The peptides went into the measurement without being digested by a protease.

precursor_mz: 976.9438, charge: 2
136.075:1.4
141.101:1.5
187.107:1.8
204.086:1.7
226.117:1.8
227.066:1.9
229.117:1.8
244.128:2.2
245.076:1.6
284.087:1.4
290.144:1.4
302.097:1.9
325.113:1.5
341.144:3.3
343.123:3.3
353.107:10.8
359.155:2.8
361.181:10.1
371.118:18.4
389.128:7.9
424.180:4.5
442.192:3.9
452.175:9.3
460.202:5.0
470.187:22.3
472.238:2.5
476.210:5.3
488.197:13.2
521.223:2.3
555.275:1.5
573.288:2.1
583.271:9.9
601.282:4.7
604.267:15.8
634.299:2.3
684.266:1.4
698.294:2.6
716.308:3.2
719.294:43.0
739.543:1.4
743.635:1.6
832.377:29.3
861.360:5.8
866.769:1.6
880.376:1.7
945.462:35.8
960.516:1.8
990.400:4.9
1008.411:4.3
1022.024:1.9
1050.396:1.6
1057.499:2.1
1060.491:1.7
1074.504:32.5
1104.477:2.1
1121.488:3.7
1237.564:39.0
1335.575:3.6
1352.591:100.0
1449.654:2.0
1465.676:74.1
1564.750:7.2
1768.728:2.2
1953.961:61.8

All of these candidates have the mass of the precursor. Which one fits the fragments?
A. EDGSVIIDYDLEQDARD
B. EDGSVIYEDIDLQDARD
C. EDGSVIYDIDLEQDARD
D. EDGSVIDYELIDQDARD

Best fit: D

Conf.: 0.99
Peak labels: 136.075 -> immonium Y, 187.107 -> internal SV, 226.117 -> internal GSV-H2O, 227.066 -> b_2-H2O+, 229.117 -> internal ID, 244.128 -> internal GSV, 245.076 -> b_2+, 284.087 -> b_3-H2O+, 290.144 -> y_2+, 302.097 -> b_3+, 359.155 -> internal DGSV, 361.181 -> y_3+, 371.118 -> b_4-H2O+, 389.128 -> b_4+, 460.202 -> a_5+, 470.187 -> b_5-H2O+, 476.210 -> y_4+, 488.197 -> b_5+, 521.223 -> internal IDYE, 573.288 -> a_6+, 583.271 -> b_6-H2O+, 601.282 -> b_6+, 604.267 -> y_5+, 698.294 -> b_7-H2O+, 716.308 -> b_7+, 719.294 -> y_6+, 832.377 -> y_7+, 861.360 -> b_8-H2O+, 945.462 -> y_8+, 990.400 -> b_9-H2O+, 1008.411 -> b_9+, 1074.504 -> y_9+, 1121.488 -> b_10+, 1237.564 -> y_10+, 1335.575 -> y_11-NH3+, 1352.591 -> y_11+, 1465.676 -> y_12+, 1564.750 -> y_13+